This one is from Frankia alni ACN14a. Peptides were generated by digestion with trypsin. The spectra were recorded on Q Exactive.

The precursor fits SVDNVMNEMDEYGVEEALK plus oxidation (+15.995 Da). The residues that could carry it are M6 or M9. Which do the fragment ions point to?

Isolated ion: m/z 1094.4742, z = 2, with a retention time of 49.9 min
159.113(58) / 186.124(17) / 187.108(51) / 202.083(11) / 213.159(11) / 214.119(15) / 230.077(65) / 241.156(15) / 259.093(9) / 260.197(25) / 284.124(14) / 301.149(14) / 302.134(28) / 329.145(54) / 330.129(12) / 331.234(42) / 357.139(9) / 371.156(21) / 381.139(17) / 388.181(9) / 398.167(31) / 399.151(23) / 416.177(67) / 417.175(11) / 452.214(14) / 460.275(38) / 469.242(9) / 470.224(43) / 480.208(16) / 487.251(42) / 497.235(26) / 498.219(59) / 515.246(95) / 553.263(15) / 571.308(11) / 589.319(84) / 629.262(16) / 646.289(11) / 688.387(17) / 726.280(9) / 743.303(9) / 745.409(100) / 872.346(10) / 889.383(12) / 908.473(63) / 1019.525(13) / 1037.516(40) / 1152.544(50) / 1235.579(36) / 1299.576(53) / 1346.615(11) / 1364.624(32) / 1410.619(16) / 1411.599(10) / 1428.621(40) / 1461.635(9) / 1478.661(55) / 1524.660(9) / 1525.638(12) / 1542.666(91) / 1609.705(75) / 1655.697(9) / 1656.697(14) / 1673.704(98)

The evidence from y_11 at 1299.576, y_12 at 1428.621 and y_13 at 1542.666 fits M9 and not M6. The modification sits at M9, so the peptide is SVDNVMNEM(ox)DEYGVEEALK.

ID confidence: 99%
Marked peaks:
  159.11 a_2
  186.12 int NV-CO
  187.11 b_2
  202.08 int DN-CO
  214.12 int NV
  230.08 int DN
  259.09 int EE
  260.20 y_2
  284.12 b_3-H2O
  302.13 b_3
  329.15 int VDN
  330.13 int EEA
  331.23 y_3
  388.18 a_4
  398.17 b_4-H2O
  399.15 b_4-NH3
  416.18 b_4
  460.28 y_4
  487.25 a_5
  497.24 b_5-H2O
  498.22 b_5-NH3
  515.25 b_5
  571.31 y_5-H2O
  589.32 y_5
  629.26 b_6-NH3
  646.29 b_6
  688.39 y_6
  743.30 b_7-NH3
  745.41 y_7
  872.35 b_8-NH3
  908.47 y_8
  1037.52 y_9
  1152.54 y_10
  1235.58 y_11-CH4SO
  1299.58 y_11
  1364.62 y_12-CH4SO
  1410.62 y_12-H2O
  1411.60 y_12-NH3
  1428.62 y_12
  1478.66 y_13-CH4SO
  1524.66 y_13-H2O
  1525.64 y_13-NH3
  1542.67 y_13
  1609.71 y_14-CH4SO
  1655.70 y_14-H2O
  1656.70 y_14-H2O isotope
  1673.70 y_14